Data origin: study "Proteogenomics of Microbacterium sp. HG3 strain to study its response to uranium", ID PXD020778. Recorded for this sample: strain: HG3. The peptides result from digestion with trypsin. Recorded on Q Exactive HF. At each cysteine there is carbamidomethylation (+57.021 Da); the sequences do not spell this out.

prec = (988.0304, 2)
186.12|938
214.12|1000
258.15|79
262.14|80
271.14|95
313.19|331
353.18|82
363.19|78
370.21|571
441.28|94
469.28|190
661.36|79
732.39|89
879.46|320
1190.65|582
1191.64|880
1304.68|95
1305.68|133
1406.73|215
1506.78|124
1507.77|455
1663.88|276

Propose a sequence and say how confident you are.
- NVVGVTTNPTIFANAITDK (99%)

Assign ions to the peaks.
186.12 (a2+), 214.12 (b2+), 258.15 (int. GVT), 262.14 (y2+), 313.19 (b3+), 353.18 (b4-NH3+), 363.19 (y3+), 370.21 (b4+), 441.28 (a5+), 469.28 (b5+), 661.36 (y6+), 732.39 (y7+), 879.46 (y8+), 1190.65 (y11+), 1304.68 (y12+), 1305.68 (y12+ M+1), 1506.78 (y14+)

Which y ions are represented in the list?
y2, y3, y6, y7, y8, y11, y12 and y14.

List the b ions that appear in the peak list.
b2, b3, b4 and b5.